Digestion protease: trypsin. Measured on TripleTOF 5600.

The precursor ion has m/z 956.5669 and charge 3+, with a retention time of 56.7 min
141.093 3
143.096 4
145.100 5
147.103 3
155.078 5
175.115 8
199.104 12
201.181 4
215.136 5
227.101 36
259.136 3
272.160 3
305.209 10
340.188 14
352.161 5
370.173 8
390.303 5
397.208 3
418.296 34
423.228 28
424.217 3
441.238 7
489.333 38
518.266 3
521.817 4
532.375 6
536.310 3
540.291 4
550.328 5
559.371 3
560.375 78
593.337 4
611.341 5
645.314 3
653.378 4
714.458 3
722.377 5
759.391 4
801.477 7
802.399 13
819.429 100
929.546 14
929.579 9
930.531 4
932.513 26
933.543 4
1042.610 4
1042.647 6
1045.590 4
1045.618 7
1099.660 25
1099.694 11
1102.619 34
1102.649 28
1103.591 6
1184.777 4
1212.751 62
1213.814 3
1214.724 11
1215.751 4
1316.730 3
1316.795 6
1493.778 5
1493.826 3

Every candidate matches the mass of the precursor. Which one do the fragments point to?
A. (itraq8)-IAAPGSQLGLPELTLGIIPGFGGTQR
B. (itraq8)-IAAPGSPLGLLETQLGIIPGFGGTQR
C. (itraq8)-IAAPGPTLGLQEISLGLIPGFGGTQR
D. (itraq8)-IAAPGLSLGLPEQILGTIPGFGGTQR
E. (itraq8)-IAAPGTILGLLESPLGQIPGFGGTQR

A, that is, (itraq8)-IAAPGSQLGLPELTLGIIPGFGGTQR. In terms of matched b and y ions, the counts are 13 for A, 9 for B, 8 for C, 7 for D and 6 for E.

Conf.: confident
Peak annotations:
m/z 272.160: int. TLG
m/z 340.188: int. LPE
m/z 370.173: int. PGSQ
m/z 390.303: a1
m/z 397.208: int. GLPE
m/z 418.296: b1
m/z 441.238: int. PELT
m/z 489.333: b2
m/z 518.266: y5
m/z 532.375: a3
m/z 560.375: b3
m/z 611.341: int. PELTLG
m/z 714.458: b5
m/z 722.377: y7
m/z 801.477: b6
m/z 802.399: y8-NH3
m/z 819.429: y8
m/z 929.546: b7
m/z 932.513: y9
m/z 1042.610: b8
m/z 1045.590: y10
m/z 1099.660: b9
m/z 1102.619: y11
m/z 1212.751: b10
m/z 1316.730: y13